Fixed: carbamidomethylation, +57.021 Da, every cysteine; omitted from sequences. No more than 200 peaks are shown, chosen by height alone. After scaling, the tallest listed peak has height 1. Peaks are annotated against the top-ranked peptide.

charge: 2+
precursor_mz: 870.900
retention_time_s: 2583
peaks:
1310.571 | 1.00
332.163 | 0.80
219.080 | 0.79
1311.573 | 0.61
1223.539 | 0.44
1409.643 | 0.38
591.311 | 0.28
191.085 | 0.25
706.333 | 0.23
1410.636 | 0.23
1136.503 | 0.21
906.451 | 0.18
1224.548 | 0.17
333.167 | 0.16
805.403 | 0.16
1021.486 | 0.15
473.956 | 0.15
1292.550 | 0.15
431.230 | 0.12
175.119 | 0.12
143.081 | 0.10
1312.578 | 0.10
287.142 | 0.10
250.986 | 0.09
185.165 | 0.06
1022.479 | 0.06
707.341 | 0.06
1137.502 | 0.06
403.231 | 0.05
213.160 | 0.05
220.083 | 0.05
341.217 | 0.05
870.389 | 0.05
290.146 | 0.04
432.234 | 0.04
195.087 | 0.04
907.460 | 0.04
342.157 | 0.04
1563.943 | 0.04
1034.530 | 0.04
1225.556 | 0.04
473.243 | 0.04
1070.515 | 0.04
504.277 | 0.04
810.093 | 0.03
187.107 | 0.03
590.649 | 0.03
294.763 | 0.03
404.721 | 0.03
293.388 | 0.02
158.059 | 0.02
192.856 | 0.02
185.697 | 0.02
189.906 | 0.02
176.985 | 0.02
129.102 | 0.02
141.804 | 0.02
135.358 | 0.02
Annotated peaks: 175.119 (y1); 290.146 (y2); 403.231 (y3); 504.277 (y4); 591.311 (y5); 706.333 (y6); 805.403 (y7); 906.451 (y8); 1021.486 (y9); 1136.503 (y10); 1223.539 (y11); 1310.571 (y12); 1409.643 (y13); 219.080 (b2); 332.163 (b3); 431.230 (b4); 1292.550 (y12-18); 191.085 (a2); 185.165 (internal IV-28); 187.107 (internal VS); 213.160 (internal IV); 220.083 (b2+i); 333.167 (b3+i); 432.234 (b4+i); 707.341 (y6+i); 907.460 (y8+i); 1137.502 (y10+i); 1224.548 (y11+i); 1225.556 (y11+2i); 1311.573 (y12+i); 1312.578 (y12+2i); 1410.636 (y13+i)
Possible sequences:
* SMIVSSDDTVDSTIDR (prob. 99%)
Mods: none
Theoretical neutral mass: 1739.7884 Da
Share of listed intensity explained: 86%
From protein: Lariat debranching enzyme (DBR1, Q9UK59)
Species: Homo sapiens
Order taken from the database: S1-M2

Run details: Source organism: Homo sapiens. Note that fragmentation was by HCD.